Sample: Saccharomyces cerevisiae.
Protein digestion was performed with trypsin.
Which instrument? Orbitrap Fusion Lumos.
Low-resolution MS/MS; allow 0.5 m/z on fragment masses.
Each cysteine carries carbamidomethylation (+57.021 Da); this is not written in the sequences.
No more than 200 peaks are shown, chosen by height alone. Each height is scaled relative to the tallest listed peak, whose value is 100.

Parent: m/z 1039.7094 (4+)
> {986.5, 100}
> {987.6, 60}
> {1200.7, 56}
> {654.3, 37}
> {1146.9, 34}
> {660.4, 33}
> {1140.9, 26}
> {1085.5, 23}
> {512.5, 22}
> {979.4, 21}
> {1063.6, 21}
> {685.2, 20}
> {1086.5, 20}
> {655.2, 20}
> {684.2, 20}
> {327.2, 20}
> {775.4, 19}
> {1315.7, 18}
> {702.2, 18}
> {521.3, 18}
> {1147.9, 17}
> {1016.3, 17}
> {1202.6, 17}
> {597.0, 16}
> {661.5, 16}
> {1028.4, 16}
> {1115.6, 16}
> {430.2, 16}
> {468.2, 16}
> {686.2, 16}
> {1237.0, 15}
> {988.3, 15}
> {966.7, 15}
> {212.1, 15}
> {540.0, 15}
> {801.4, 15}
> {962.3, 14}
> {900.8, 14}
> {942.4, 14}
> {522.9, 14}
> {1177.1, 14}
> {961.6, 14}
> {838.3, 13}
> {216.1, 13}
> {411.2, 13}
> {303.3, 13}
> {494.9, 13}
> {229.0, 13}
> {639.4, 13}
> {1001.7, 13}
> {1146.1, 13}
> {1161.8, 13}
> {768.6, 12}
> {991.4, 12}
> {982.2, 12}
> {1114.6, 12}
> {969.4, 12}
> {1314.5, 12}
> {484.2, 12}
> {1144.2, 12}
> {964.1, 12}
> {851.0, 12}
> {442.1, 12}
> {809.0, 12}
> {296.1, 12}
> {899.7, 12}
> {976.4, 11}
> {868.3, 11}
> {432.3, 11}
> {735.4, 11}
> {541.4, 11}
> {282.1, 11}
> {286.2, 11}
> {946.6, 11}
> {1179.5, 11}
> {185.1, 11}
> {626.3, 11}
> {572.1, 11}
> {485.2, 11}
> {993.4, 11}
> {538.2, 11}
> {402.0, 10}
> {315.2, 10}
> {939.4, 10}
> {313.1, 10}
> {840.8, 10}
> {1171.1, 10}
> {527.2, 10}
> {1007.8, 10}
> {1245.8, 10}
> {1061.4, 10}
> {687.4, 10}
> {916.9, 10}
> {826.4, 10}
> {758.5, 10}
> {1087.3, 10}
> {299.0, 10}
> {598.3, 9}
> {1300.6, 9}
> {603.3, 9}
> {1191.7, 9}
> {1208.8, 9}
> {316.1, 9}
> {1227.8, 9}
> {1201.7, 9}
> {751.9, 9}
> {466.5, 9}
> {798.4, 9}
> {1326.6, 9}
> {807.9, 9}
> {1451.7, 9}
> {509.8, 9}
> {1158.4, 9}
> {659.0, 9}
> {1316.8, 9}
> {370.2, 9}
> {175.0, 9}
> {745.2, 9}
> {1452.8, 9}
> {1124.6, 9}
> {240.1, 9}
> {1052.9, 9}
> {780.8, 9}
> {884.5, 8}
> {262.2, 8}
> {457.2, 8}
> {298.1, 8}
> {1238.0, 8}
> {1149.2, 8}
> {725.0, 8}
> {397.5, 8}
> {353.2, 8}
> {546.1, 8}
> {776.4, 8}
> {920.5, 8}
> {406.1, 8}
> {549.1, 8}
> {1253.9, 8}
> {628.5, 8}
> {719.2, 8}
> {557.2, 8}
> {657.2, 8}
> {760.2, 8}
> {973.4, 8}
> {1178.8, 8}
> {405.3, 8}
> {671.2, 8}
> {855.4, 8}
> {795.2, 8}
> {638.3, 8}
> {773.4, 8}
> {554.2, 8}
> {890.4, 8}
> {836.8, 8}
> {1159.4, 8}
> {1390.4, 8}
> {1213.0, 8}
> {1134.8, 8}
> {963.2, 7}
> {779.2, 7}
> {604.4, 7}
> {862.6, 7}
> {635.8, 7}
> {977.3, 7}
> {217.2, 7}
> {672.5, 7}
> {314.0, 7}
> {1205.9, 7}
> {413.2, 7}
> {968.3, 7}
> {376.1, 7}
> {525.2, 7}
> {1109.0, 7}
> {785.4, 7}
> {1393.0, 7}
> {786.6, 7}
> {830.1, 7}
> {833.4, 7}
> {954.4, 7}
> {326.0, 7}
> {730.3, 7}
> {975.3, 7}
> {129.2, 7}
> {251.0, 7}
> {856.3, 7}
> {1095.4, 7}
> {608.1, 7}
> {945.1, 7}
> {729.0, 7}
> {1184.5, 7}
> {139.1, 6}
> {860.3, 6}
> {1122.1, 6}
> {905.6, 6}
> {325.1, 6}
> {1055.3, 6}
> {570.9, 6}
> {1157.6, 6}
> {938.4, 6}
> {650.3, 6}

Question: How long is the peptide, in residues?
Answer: Length: 39 residues.

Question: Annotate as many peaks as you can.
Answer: y1 +R (175.0), y2 +Q (303.3), y3 +E (432.3), y5 +NN (660.4), y6 +D (775.4), y8 +PN (986.5), y9 +V (1085.5), y10 +D (1200.7), y11 +N (1314.5), y12 +H (1451.7), y20^2 (1115.6), y21^2 +G (1144.2), y24^2 +QGQ (1300.6), y32^3 (1146.9), b2 +NN (229.0), b4 +NS (430.2), b7 +AAF (719.2), b19^2 (964.1), b3-H2O (325.1), b4-NH3 (413.2), b6-H2O (554.2), b8-H2O (798.4), a3 (315.2), y5 13C (661.5), y6 13C (776.4), y8 13C (987.6), y10 13C (1201.7), y12 13C (1452.8)

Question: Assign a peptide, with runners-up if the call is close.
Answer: NNNSAAFPPTDENPSQGQGSSSSDTTIHNDVPNDNNEQR
Confidence: 0.99

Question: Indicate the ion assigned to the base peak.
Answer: It is y8 at m/z 986.5: the last 8 residues (PNDNNEQR), charge 1+.

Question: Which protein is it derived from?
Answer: Protein SAN1 (SAN1, P22470), residues 569 to 607.

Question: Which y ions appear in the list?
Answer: y1, y2, y3, y5, y6, y8, y9, y10, y11, y12, y20, y21, y24 and y32.

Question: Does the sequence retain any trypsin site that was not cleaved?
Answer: Zero.